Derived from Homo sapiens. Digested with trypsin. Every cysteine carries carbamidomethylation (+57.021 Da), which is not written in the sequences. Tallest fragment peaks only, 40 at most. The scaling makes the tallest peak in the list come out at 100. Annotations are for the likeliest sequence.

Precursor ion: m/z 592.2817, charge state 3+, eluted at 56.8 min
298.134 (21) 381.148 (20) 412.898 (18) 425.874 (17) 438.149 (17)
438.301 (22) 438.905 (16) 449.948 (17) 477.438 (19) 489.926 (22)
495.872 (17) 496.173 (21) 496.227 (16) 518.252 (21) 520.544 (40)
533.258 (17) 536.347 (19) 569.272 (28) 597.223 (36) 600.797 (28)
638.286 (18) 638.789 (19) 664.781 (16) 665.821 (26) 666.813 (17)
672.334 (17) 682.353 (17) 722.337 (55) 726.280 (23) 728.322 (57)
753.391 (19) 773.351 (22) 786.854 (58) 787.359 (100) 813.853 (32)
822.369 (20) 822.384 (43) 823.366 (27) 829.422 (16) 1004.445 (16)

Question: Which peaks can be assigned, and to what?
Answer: 381.15 = b3, 496.17 = b4, 597.22 = b5, 1004.45 = b8, 638.29 = b10^2, 722.34 = b12^2, 786.85 = b13^2, 822.37 = b14^2, 753.39 = y7-18, 726.28 = b6-18, 813.85 = b14-17^2, 638.79 = b10^2 M+1, 787.36 = b13^2 M+1

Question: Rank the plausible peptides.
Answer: DQHDTFFLRDPAEAL
Estimated confidence: 0.99